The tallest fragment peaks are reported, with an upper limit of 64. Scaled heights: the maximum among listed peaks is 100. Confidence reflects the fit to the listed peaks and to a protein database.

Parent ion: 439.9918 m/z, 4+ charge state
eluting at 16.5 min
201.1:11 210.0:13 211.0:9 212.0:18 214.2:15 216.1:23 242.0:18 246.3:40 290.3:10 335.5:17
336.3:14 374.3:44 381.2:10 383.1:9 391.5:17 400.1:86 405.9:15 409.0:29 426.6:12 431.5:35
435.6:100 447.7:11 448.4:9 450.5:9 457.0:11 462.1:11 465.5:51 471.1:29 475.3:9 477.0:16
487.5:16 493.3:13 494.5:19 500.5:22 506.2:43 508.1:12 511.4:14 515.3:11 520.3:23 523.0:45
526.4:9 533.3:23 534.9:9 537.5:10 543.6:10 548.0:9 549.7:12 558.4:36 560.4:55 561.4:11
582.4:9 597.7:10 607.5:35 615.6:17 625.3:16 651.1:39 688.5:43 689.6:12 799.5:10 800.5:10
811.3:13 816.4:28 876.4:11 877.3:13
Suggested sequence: QLSKANADIQQWKAR
Conf.: confident, 99%
Chemical formula: C76H125N25O23; Theoretical neutral mass: 1755.9380 Da; Cleavages seen: 11 of 14; Protein: Myosin-4 (unc-54, P02566); Location: 1369-1383; Taxon: Caenorhabditis elegans
Identified fragments: 214.2 is a2+, 246.3 is y2+, 374.3 is y3+, 409.0 is y6++, 435.6 is precursor-H2O++++, 465.5 is y7++, 506.2 is y13+++, 511.4 is b5-NH3+, 523.0 is y8++, 558.4 is y9++, 560.4 is y4+, 561.4 is y4+ iso1, 615.6 is y10++, 651.1 is y11++, 688.5 is y5+, 689.6 is y5+ iso1, 799.5 is y6-NH3+, 816.4 is y6+

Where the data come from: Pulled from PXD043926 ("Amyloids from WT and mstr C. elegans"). The sample originates from Caenorhabditis elegans. Experimental condition: strain: N2; genotype: wild type; material: whole worms; time: young adult; extract: amyloid enrichment (water-recovered, NaCl-precipitated insoluble fraction). Protease used: trypsin. MS/MS on Orbitrap Fusion Lumos, fragmentation by HCD. Fragments were measured at unit resolution, so match them within 0.5 m/z.